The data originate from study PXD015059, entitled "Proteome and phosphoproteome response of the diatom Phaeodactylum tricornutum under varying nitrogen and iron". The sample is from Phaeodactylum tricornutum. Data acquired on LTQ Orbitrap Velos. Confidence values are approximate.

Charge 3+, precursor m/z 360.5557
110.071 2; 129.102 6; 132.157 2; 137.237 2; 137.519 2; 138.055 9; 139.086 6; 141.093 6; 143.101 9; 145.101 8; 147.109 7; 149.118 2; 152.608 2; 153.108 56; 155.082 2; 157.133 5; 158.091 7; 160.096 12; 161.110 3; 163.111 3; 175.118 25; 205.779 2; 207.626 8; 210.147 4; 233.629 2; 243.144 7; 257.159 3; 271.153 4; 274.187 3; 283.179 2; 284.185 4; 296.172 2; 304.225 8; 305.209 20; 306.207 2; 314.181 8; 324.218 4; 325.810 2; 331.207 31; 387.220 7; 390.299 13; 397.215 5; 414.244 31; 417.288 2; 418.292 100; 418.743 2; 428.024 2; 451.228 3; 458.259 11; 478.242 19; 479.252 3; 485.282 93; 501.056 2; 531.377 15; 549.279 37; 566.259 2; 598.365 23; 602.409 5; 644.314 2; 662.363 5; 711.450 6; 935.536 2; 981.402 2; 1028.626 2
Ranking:
- [iTRAQ8plex]-LIAM[Oxidation]GVR: 0.99
Mods: an iTRAQ 8-plex tag on the N-terminus and oxidation on M4 | Calculated monoisotopic mass: 1078.6476 Da | Error: -2.1 ppm | Backbone bonds with an ion: 6 of 6 | Neutral mass: 1078.645 Da | Order not shown by the fragments: none
Marked peaks:
158.091  y_1-17
175.118  y_1
257.159  y_2-17
274.187  y_2
305.209  whole tag
306.207  whole tag 13C
314.181  y_3-17
331.207  y_3
390.299  a_1
414.244  y_4-64
418.292  b_1
478.242  y_4
479.252  y_4 13C
485.282  y_5-64
531.377  b_2
549.279  y_5
598.365  y_6-64
662.363  y_6